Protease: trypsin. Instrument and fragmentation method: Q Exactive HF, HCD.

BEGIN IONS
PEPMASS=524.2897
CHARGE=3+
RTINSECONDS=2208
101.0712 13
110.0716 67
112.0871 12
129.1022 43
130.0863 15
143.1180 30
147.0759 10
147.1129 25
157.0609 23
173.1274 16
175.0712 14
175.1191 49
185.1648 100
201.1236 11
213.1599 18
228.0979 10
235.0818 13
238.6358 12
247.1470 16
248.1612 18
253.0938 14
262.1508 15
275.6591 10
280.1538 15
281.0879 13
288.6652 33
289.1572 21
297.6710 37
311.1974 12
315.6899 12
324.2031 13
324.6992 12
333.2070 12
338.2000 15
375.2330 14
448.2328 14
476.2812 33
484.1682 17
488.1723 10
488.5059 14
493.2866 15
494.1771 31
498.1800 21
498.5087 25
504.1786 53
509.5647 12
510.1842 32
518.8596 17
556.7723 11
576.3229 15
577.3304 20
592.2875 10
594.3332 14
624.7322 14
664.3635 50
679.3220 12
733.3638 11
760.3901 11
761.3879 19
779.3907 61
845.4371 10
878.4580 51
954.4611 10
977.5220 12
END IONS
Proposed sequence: KGGLHTVVDSTTLSR
Estimated confidence: 99%
Runners-up: none found
PTMs: none
Molecular formula: C66H115N21O23
Calculated monoisotopic mass: 1569.8475 Da
Backbone bonds with an ion: 10 of 14
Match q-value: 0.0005
Neutral mass: 1569.847 Da
Peak labels:
ion	m/z
imm H	110.0716
imm R-NH3	112.0871
int(TV-CO)	173.1274
y1	175.1191
int(TV)	201.1236
b5-NH3²⁺	238.6358
b5²⁺	247.1470
y2	262.1508
b6-H2O²⁺	288.6652
b6-NH3²⁺	289.1572
b6²⁺	297.6710
b7-H2O²⁺	338.2000
y3	375.2330
y4	476.2812
b5	493.2866
b6-H2O	576.3229
y5	577.3304
b6	594.3332
y6	664.3635
y7-H2O	761.3879
y7	779.3907
y8	878.4580
y9	977.5220